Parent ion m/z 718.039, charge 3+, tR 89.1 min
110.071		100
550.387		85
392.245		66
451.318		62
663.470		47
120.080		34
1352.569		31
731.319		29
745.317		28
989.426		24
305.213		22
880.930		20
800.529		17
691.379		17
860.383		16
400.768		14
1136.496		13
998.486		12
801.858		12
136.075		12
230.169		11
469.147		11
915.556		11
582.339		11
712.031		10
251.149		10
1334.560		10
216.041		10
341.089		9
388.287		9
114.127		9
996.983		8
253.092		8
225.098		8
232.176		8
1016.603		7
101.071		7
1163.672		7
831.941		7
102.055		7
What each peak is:
451.318: y1 +K[TMTpro]
550.387: y2 +V
663.470: y3 +L
800.529: y4 +H
400.768: y4++
915.556: y5 +D
1016.603: y6 +T
1163.672: y7 +F
582.339: y7++
880.930: y11++
392.245: b1 +[TMTpro]-S
860.383: b4 +PY[Phospho]Q
989.426: b5 +E
1136.496: b6 +F
1352.569: b8 +TD
745.317: b9++ +H
801.858: b10++ +L
1334.560: b8-H2O
712.031: parent-H2O+++
225.098: internal-DH-CO
251.149: internal-HL
253.092: internal-DH
341.089: internal-PY[Phospho]
469.147: internal-PY[Phospho]Q
101.071: Q immonium
102.055: E immonium
110.071: H immonium
120.080: F immonium
136.075: Y immonium
216.041: Y(ph) immonium
305.213: tag ion
Possible sequences:
1) [TMTpro]-SPY[Phospho]QEFTDHLVK[TMTpro] (prob. 0.99)
Elemental formula: C83[13C]14H149N18[15N]4O30P
Measured neutral mass: 2151.095 Da

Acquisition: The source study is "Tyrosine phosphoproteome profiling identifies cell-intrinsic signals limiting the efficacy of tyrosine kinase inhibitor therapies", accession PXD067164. The sample comes from Homo sapiens. Sample details: material: cultured cancer cells; medium: RPMI-1640 with 10% FBS; extract: phosphotyrosine peptide immunoprecipitation then Fe-NTA enrichment. Digestion of the proteins employed trypsin. The fragmentation method was HCD, and the measurements were made on Orbitrap Exploris 480.